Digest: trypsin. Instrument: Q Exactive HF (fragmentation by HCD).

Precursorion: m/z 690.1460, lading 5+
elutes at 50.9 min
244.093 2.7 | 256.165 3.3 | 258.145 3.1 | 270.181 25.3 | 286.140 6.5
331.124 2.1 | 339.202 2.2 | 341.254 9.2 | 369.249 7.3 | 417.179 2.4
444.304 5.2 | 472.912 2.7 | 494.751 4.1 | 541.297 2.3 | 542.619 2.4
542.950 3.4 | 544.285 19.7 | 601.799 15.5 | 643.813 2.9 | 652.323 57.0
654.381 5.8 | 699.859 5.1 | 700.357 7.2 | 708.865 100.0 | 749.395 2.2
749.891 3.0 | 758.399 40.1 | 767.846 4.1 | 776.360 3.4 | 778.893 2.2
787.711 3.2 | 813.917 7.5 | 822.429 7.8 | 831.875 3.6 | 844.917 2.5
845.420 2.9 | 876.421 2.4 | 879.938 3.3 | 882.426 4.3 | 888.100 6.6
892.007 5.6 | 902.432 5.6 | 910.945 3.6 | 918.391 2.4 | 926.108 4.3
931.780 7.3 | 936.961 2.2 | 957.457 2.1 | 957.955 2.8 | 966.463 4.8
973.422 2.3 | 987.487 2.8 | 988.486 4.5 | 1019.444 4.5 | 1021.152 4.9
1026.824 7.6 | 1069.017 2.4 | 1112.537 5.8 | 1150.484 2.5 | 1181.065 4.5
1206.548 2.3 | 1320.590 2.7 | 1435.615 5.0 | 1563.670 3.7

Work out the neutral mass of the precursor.
3445.694 Da; that is (m/z − 1.00728) times 5.

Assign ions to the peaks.
444.304 is y3, 988.486 is y7, 494.751 is y7++, 544.285 is y8++, 601.799 is y9++, 652.323 is y10++, 708.865 is y11++, 472.912 is y11+++, 758.399 is y12++, 822.429 is y13++, 879.938 is y14++, 936.961 is y15++, 987.487 is y16++, 1069.017 is y17++, 1112.537 is y18++, 1181.065 is y19++, 787.711 is y19+++, 888.100 is y22+++, 931.780 is y23+++, 1026.824 is y26+++, 270.181 is b3, 369.249 is b4, 541.297 is b6, 654.381 is b7, 844.917 is b16++, 902.432 is b17++, 966.463 is b18++, 643.813 is y10-NH3++, 699.859 is y11-H2O++, 700.357 is y11-NH3++, 749.395 is y12-H2O++, 749.891 is y12-NH3++, 813.917 is y13-NH3++, 778.893 is b15-H2O++, 957.457 is b18-H2O++, 957.955 is b18-NH3++, 341.254 is a4, 244.093 is DQ internal, 256.165 is GVV internal, 286.140 is N(+0.98)GL internal, 331.124 is TND internal, 417.179 is N(+0.98)GLM internal, 845.420 is b16++ M+1

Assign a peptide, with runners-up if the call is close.
1. LGVVN(+0.98)GLMTTVHSYTNDQVLTDVYHEDLRR: 95%

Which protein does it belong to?
Glyceraldehyde-3-phosphate dehydrogenase, plasmid (cbbGP, P50322), residues 171 to 200.

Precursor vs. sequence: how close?
m/z calculated: 690.1460. Resulting error: 0.0 ppm.

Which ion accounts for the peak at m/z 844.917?
The ion at m/z 844.917 is b16++, corresponding to the first 16 residues (LGVVNGLMTTVHSYTN), charge 2+.